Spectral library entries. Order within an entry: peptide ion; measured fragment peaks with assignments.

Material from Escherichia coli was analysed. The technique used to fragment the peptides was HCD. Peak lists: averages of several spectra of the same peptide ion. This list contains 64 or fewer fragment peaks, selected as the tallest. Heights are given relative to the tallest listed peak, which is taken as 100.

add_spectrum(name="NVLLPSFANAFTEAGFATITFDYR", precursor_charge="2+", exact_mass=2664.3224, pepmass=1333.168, MZ=np.array([183.150, 186.124, 197.131, 211.145, 214.119, 227.104, 229.156, 284.125, 289.163, 299.209, 302.597, 327.204, 338.183, 341.184, 344.182, 383.231, 403.198, 440.289, 517.237, 571.253, 583.326, 588.281, 596.858, 600.278, 638.352, 701.326, 786.400, 827.433, 906.029, 915.460, 926.500, 986.494, 1113.525, 1190.587, 1261.624, 1279.701, 1316.645, 1361.100, 1361.433, 1361.769, 1390.666, 1491.717, 1639.791, 1641.829, 1643.815, 1709.812, 1823.866, 1894.888, 2226.050]), RelativeIntensity=np.array([7, 31, 6, 8, 63, 8, 10, 6, 7, 12, 15, 100, 43, 6, 9, 7, 7, 10, 8, 9, 13, 10, 6, 7, 8, 21, 5, 11, 8, 11, 20, 13, 8, 22, 22, 9, 39, 9, 11, 9, 14, 26, 18, 13, 7, 13, 17, 16, 65]), assignment=["LP-CO internal", "a2", "", "LP internal", "b2", "", "", "", "", "a3", "", "b3", "y2", "", "", "", "PSFA internal", "b4", "PSFAN internal", "", "", "PSFANA internal", "", "y4", "", "y5", "", "", "", "y7", "", "y8", "y20++", "y10", "y11", "", "", "", "", "", "y12", "y13", "", "", "", "y15", "y16", "y17", "y20"])
Chance of being right: 99%

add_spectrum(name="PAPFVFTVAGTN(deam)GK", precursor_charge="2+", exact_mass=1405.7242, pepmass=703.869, MZ=np.array([101.072, 102.056, 110.072, 116.072, 120.082, 129.103, 130.051, 136.077, 141.103, 147.077, 147.114, 155.082, 169.098, 173.093, 173.130, 183.078, 183.150, 186.125, 197.130, 199.109, 200.103, 201.124, 204.136, 211.145, 212.104, 213.088, 215.140, 217.135, 226.119, 227.103, 228.136, 229.155, 230.115, 235.120, 243.136, 244.131, 244.167, 245.132, 253.130, 258.110, 263.141, 265.095, 310.214, 314.172, 319.162, 326.209, 344.200, 357.160, 378.179, 392.189, 475.268, 477.230, 548.266, 560.360, 588.347, 604.309, 619.826, 620.337, 638.348, 685.371, 748.386, 895.452, 929.756, 994.523]), RelativeIntensity=np.array([14, 14, 75, 29, 39, 35, 11, 17, 35, 14, 20, 14, 34, 13, 14, 13, 43, 18, 17, 11, 27, 17, 15, 56, 16, 13, 41, 62, 42, 21, 12, 59, 18, 13, 14, 40, 19, 59, 15, 11, 12, 12, 14, 13, 17, 14, 24, 11, 23, 13, 14, 12, 20, 11, 20, 12, 16, 12, 13, 100, 16, 36, 20, 25]), assignment=["", "", "", "", "immonium F", "y1-H2O", "", "", "a2", "", "y1", "", "b2", "", "", "", "", "y2-H2O", "", "", "", "", "y2", "", "", "", "", "", "", "", "", "", "", "", "", "", "", "", "", "", "", "", "", "", "y3", "", "", "", "", "", "", "y5", "y6", "", "", "", "y12++", "y12++ iso1", "", "", "y8", "y9", "", "y10"])
Chance of being right: 99%

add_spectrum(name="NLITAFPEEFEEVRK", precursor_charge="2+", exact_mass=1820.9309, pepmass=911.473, MZ=np.array([129.104, 130.088, 136.077, 147.114, 175.121, 183.114, 183.152, 185.130, 197.130, 200.141, 201.125, 211.146, 214.120, 215.141, 226.120, 228.136, 233.131, 240.135, 244.133, 261.125, 268.168, 314.174, 332.126, 341.223, 382.212, 424.258, 442.270, 495.295, 498.245, 513.309, 567.299, 581.791, 655.330, 659.340, 666.357, 667.354, 684.325, 709.889, 760.388, 797.436, 797.927, 831.398, 852.484, 854.420, 873.469, 878.967, 886.479, 944.481, 953.490, 1034.499, 1036.533, 1044.498, 1057.563, 1076.503, 1133.594, 1162.583, 1224.663, 1246.676, 1288.665, 1309.656, 1380.682, 1418.750, 1481.737, 1594.829]), RelativeIntensity=np.array([30, 5, 11, 7, 19, 9, 6, 6, 7, 51, 6, 6, 6, 13, 12, 55, 10, 8, 8, 11, 6, 6, 7, 31, 14, 10, 8, 14, 6, 6, 9, 10, 7, 6, 7, 12, 5, 8, 17, 10, 11, 15, 6, 8, 11, 29, 6, 6, 6, 11, 9, 13, 6, 7, 49, 100, 8, 6, 10, 41, 21, 7, 57, 13]), assignment=["y1-H2O", "y1-NH3", "", "y1", "", "", "", "", "IT-H2O internal", "a2", "", "", "", "IT internal", "", "b2", "", "", "", "", "", "", "", "b3", "", "b4-H2O", "b4", "b5-H2O", "", "b5", "", "y9++", "y10++", "", "", "", "", "", "", "", "y13++", "", "", "", "", "", "b8", "", "", "", "", "", "", "", "", "b10", "", "", "", "y10", "y11", "", "y12", "y13"])
Chance of being right: 99%

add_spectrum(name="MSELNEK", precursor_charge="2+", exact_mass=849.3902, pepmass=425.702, MZ=np.array([60.045, 61.011, 70.066, 72.081, 74.061, 84.045, 84.081, 86.097, 87.056, 102.055, 104.053, 110.071, 112.087, 120.081, 129.102, 130.086, 136.076, 146.063, 147.113, 158.092, 171.076, 174.058, 175.119, 189.087, 191.085, 197.128, 199.071, 201.069, 217.082, 219.079, 228.135, 244.092, 251.150, 258.145, 276.155, 330.112, 330.165, 339.166, 340.150, 355.160, 373.171, 390.198, 444.209, 486.255, 503.284, 573.250, 582.263, 614.313, 632.323, 701.344, 702.336, 719.356, 729.341]), RelativeIntensity=np.array([2, 11, 12, 8, 5, 3, 14, 17, 2, 5, 100, 21, 1, 13, 14, 6, 4, 15, 11, 2, 2, 1, 6, 2, 19, 2, 2, 3, 7, 7, 4, 5, 1, 7, 7, 2, 3, 3, 1, 3, 6, 13, 3, 2, 16, 3, 3, 3, 9, 2, 2, 27, 2]), assignment=["immonium S", "", "", "", "", "immonium E-H2O", "immonium K-NH3", "immonium L/I", "immonium N", "immonium E", "immonium M", "", "", "", "y1-H2O", "y1-NH3", "", "", "y1", "", "", "", "", "SE-CO internal", "a2", "", "SE-H2O internal", "b2-H2O", "SE internal", "b2", "LN internal", "NE internal", "", "y2-H2O", "y2", "b3-H2O", "SEL internal", "", "", "", "y3-NH3", "y3", "SELN internal", "y4-NH3", "y4", "", "", "y5-H2O", "y5", "y6-H2O", "y6-H2O iso1", "y6", ""])
Chance of being right: 99%

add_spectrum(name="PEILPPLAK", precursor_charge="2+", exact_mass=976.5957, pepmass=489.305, MZ=np.array([110.071, 120.080, 129.101, 130.085, 136.075, 147.112, 175.118, 183.149, 187.144, 199.107, 215.138, 218.149, 227.101, 227.173, 243.133, 275.664, 340.185, 379.232, 397.242, 425.273, 428.285, 453.269, 492.314, 507.326, 525.337, 550.320, 638.420, 751.503, 880.545]), RelativeIntensity=np.array([3, 18, 14, 6, 4, 12, 7, 3, 5, 43, 4, 10, 71, 3, 3, 4, 32, 11, 10, 3, 11, 8, 4, 8, 100, 7, 20, 20, 15]), assignment=["", "", "y1-H2O", "y1-NH3", "", "y1", "", "", "", "a2", "EI-CO internal", "y2", "b2", "IL internal", "EI internal", "", "b3", "PPLA internal", "", "a4", "y4", "b4", "", "", "y5", "b5", "y6", "y7", "y8"])
Chance of being right: 99%